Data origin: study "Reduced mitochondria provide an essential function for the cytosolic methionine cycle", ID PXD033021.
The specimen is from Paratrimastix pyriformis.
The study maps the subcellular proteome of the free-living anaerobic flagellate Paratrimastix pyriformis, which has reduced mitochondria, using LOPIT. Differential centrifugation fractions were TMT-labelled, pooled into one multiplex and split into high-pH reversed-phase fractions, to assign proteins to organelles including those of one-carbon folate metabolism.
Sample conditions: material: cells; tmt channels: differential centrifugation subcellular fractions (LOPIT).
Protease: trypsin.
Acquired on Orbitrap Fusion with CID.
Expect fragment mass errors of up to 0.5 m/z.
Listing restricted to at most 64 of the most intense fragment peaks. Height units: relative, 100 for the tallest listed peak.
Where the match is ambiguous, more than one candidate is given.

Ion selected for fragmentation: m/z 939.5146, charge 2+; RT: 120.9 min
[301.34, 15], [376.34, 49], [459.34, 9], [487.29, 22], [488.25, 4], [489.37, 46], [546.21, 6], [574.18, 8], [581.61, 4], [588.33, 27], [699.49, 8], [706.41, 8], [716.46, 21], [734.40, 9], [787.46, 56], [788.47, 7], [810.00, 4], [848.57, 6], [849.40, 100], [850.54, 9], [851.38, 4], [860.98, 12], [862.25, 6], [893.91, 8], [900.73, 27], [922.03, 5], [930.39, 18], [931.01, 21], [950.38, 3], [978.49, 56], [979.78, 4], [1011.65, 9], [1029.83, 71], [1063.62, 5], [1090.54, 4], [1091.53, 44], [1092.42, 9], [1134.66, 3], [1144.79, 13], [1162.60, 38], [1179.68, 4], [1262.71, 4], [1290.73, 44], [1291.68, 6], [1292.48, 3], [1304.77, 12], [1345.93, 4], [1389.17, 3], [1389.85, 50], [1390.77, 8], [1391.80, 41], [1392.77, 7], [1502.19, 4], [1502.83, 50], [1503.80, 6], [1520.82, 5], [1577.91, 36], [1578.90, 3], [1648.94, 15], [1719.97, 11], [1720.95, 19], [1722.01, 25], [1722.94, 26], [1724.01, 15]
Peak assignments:
mz,ion
849.40,b5
1029.83,y7
978.49,b6
787.46,y5
1389.85,b10
1502.83,b11
376.34,y1
489.37,y2
1290.73,b9
1091.53,b7
1391.80,y10
1162.60,b8
1577.91,y11
588.33,y3
900.73,y6
487.29,b2
716.46,y4 or b4-H2O
930.39,precursor-H2O++
301.34,b1
1144.79,y8
1304.77,y9
734.40,b4
1092.42,b7 isotope
850.54,b5 isotope
459.34,a2
1011.65,y7-H2O
699.49,y4-NH3
574.18,b3
706.41,a4
1390.77,b10 isotope
1392.77,y10 isotope
788.47,y5 isotope
1503.80,b11 isotope
1291.68,b9 isotope
546.21,a3
1063.62,a7
1262.71,a9
488.25,b2 isotope
1134.66,a8
950.38,a6
1578.90,y11 isotope
Shortlist:
1. [TMT6plex]-AWSC[Carbamidomethyl]DEIAQVIK[TMT6plex] (confidence 99%)
Modifications: a TMT 6/10/11-plex tag on the N-terminus, carbamidomethylation on C4 and a TMT 6/10/11-plex tag on K12; Formula: C78[13C]8H138N18[15N]2O24S; Calculated mass: 1877.0123 Da; Backbone bonds with an ion: 11 of 11; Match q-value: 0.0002; Source protein: Spore coat protein (PAPYR_2986, A0ABQ8UNJ7); Protein's organism: Paratrimastix pyriformis; Order taken from the database: none